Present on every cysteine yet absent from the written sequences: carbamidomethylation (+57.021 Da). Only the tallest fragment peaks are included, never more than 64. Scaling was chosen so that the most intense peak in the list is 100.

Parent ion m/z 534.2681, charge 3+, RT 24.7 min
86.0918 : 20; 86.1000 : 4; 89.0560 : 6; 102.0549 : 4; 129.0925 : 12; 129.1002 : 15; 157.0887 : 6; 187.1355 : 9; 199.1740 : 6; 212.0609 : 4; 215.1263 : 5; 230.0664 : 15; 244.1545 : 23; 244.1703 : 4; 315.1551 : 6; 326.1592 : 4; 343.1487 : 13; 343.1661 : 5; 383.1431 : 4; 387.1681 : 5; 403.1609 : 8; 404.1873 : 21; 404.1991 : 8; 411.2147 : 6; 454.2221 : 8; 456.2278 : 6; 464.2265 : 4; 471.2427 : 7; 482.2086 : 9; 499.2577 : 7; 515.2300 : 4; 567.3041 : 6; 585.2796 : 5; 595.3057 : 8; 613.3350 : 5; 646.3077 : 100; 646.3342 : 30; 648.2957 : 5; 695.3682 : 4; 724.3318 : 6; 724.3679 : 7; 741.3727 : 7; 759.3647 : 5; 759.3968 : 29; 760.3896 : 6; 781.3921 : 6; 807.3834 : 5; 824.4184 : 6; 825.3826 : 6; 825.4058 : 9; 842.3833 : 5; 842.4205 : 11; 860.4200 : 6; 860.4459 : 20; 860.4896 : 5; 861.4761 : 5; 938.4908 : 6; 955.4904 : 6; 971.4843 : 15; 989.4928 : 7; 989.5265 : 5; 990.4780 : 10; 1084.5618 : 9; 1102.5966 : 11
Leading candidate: GVDNLLETLLECPK
Chance of being right: 0.99
Molecular formula: C69H117N17O24S | Calculated mass: 1599.8178 Da | Precursor error: -22.0 ppm | Intensity explained: 37% | Backbone bonds with an ion: 7 of 13 | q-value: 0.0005 | Source protein: 4-hydroxy-tetrahydrodipicolinate reductase (dapB, A0AB74KSJ0) | Neutral mass: 1599.782 Da | Residues whose order the peaks leave open: G1-L5, L10-E11, P13-K14
Fragment matches:
* 102.0549 = E immonium
* 129.1002 = a2
* 244.1703 = y2
* 315.1551 = y5-17^2+
* 387.1681 = y3-17
* 403.1609 = int(LEC)
* 404.1991 = y3
* 499.2577 = b5
* 515.2300 = y4-18
* 595.3057 = b6-17
* 646.3342 = y5
* 741.3727 = b7
* 759.3968 = y6
* 824.4184 = b8-18
* 825.4058 = b8-17
* 842.4205 = b8
* 860.4459 = y7
* 938.4908 = b9-17
* 955.4904 = b9
* 971.4843 = y8-18
* 989.4928 = y8
* 1084.5618 = y9-18
* 1102.5966 = y9

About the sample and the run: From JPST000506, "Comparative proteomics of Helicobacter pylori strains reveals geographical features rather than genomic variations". Recorded for this sample: organism: Helicobacter pylori. Proteins were proteolysed with trypsin.